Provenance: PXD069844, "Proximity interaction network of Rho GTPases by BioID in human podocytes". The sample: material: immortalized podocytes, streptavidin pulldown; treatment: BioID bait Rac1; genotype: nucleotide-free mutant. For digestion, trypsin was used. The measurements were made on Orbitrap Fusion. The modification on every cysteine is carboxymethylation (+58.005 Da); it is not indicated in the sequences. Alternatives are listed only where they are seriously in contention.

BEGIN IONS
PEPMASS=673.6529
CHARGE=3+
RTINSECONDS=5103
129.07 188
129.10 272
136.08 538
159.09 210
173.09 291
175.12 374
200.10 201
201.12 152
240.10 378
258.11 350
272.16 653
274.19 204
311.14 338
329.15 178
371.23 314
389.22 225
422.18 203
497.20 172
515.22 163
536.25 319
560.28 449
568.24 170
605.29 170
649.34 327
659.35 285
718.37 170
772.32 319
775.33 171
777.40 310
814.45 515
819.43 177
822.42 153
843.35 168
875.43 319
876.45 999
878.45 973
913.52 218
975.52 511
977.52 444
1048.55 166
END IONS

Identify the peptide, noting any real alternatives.
EQAGEAEGAQAVTQLM[Oxidation]VDR (0.99)

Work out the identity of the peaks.
y1 175.12
y3 389.22
y4 536.25
y5 649.34
y6 777.40
y7 878.45
y8 977.52
y9 1048.55
b2 258.11
b3 329.15
b5 515.22
b8 772.32
b9 843.35
y7-CH4SO 814.45
y8-CH4SO 913.52
b2-H2O 240.10
b3-H2O 311.14
b5-H2O 497.20
b6-H2O 568.24
internal-AG 129.07
internal-QA 200.10
internal-VT 201.12
internal-AVT 272.16

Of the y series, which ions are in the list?
y1, y3, y4, y5, y6, y7, y8 and y9.

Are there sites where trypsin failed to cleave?
Zero.